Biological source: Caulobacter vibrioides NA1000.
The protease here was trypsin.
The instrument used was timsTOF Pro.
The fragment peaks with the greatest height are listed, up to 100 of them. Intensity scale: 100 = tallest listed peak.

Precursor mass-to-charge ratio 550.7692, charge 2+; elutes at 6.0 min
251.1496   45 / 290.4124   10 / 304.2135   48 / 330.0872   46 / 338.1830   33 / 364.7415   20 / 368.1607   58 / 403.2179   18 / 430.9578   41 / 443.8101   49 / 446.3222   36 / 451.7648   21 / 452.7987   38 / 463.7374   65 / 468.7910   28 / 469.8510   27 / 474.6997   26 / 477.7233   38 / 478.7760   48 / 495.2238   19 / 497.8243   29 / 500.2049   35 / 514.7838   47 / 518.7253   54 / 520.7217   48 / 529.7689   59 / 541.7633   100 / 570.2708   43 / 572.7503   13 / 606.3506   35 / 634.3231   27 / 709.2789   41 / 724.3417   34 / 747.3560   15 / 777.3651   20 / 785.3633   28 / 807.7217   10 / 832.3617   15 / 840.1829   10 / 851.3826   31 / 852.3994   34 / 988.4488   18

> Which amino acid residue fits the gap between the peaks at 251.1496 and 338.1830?
The gap is 87.0334, which matches serine (S), residue mass 87.0320.

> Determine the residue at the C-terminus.
Lysine, K.

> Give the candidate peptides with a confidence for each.
#1 LHSESEDRK (confidence 0.95)

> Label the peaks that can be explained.
b2 (251.1496), b3 (338.1830), b8^2 (477.7233), p-18^2 (541.7633), y5 (634.3231)

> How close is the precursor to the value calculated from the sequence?
From the calculated m/z, 550.7702, an error of -1.8 ppm follows.

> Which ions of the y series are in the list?
y5.

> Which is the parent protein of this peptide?
PspA/IM30 family regulatory protein (CCNA_02447, A0A0H3CC43), residues 188 to 196.